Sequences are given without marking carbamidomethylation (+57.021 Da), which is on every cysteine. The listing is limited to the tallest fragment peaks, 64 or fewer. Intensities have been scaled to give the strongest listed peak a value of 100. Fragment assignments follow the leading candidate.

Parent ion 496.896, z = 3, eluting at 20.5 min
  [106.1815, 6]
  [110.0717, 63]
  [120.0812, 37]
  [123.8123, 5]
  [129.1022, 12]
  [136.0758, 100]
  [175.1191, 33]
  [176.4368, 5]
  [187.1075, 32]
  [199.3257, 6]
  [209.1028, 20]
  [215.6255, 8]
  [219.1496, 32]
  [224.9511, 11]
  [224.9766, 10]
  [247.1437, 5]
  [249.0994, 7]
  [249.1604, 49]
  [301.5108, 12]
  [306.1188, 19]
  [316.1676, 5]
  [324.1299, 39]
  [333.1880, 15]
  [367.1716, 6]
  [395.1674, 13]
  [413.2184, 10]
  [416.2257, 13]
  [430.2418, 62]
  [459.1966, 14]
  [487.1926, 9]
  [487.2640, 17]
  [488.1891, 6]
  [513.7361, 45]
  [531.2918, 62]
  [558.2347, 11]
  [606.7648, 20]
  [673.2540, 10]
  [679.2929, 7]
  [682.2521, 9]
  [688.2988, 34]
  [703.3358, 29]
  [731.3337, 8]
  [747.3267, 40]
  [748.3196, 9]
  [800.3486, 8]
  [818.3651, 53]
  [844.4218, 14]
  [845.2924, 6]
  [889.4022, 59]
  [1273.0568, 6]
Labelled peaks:
  175.1191 y1
  333.1880 y3
  430.2418 y4
  215.6255 y4++
  531.2918 y5
  703.3358 y7
  818.3651 y8
  889.4022 y9
  513.7361 y10++
  606.7648 y12++
  688.2988 y13++
  413.2184 y4-NH3
  800.3486 y8-H2O
  679.2929 y13-H2O++
  316.1676 b3-H2O
  249.1604 a2
  209.1028 internal-HA
  306.1188 internal-GEH-H2O
  324.1299 internal-GEH
  395.1674 internal-GEHA
  487.1926 internal-YGEH
  110.0717 immonium H
  136.0758 immonium Y
What it could be:
1) IYGEHADGDTPSAR | 99%
Chemical formula: C62H93N19O24
Matched intensity: 68%
Bond coverage: 10 of 13
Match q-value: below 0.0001
Protein match: Class I SAM-dependent methyltransferase (OGH68_24605, A0ABY6II33)
Taxon: Streptomyces peucetius
Observed mass: 1487.666 Da

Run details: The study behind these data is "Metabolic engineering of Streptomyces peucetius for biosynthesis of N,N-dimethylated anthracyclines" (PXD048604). The sample was sourced from Streptomyces peucetius subsp. caesius. The digest was prepared with trypsin. The mass spectrometer used was Q Exactive HF, with HCD as the fragmentation method.